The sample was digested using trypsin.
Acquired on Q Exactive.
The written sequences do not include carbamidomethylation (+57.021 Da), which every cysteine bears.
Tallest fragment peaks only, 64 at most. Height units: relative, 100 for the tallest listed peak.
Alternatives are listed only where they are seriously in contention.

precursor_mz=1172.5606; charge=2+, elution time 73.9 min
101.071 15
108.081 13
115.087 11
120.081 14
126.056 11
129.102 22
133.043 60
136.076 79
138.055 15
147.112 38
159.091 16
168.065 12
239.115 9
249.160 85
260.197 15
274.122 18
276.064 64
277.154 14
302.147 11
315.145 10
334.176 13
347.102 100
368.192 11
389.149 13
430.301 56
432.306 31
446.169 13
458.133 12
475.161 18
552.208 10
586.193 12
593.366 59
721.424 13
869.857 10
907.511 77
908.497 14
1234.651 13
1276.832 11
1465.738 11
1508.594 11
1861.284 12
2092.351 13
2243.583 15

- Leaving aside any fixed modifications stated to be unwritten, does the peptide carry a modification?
  No, none to report.

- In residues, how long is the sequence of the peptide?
  Residues: 19.

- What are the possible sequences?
    YLCDAQQCADVIWQYGLLK 99%

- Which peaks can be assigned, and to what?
  347.102 -> CDA internal; 249.160 -> a2; 136.076 -> imm Y; 907.511 -> y7; 276.064 -> CD internal; 133.043 -> imm C(cam); 593.366 -> y5; 430.301 -> y4; 147.112 -> y1; 129.102 -> y1-H2O; 274.122 -> LC internal; 475.161 -> CDAQ internal; 159.091 -> imm W; 101.071 -> imm Q; 260.197 -> y2; 277.154 -> b2; 446.169 -> CADV internal; 334.176 -> YGL internal; 389.149 -> LCD internal; 721.424 -> y6; 1465.738 -> y12; 315.145 -> WQ internal; 552.208 -> b4

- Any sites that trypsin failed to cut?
  Zero.

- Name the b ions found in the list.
  b2 and b4.

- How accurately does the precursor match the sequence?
  Expected m/z 1172.5587; deviation +1.7 ppm.